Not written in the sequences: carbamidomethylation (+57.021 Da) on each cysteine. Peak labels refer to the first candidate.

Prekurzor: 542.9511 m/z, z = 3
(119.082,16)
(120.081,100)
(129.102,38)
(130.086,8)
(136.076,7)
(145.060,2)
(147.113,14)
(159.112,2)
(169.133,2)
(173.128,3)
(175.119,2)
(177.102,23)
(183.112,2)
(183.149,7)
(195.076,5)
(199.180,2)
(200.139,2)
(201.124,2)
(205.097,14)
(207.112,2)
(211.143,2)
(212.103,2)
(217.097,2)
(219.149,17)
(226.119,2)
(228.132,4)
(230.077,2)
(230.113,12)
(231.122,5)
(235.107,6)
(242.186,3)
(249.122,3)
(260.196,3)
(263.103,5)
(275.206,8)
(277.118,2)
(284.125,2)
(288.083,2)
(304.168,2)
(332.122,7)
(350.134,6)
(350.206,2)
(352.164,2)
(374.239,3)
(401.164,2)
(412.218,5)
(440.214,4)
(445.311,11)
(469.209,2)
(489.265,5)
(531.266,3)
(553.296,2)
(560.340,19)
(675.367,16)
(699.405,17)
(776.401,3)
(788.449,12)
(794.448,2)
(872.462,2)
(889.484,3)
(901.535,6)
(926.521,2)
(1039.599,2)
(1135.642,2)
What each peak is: immonium F = 120.081; y1-H2O = 129.102; y1-NH3 = 130.086; y1 = 147.113; internal SF-CO = 207.112; b2-H2O = 212.103; internal SF-H2O = 217.097; b2 = 230.113; internal SF = 235.107; internal LK = 242.186; internal FD = 263.103; y2 = 275.206; internal DN(deam)G = 288.083; internal FDS-H2O = 332.122; internal FDS = 350.134; internal LDN(deam)G = 401.164; y4 = 445.311; y5 = 560.340; y6 = 675.367; y7 = 788.449; y8 = 901.535; y10 = 1135.642
Interpretation: TQFDSFLLDN(deam)GLKK (near certain)
Modifications: deamidation on N10
Calculated monoisotopic mass: 1625.8301 Da
Bonds covered: 9 of 13
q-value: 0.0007
Neutral mass: 1625.831 Da
Order not shown by the fragments: T1-Q2, F3-D4, S5-F6, G11-L12

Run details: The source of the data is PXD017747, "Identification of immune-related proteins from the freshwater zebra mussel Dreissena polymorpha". The sample under study is from Dreissena polymorpha. Digestion protease: trypsin. Analysis was carried out on Q Exactive HF.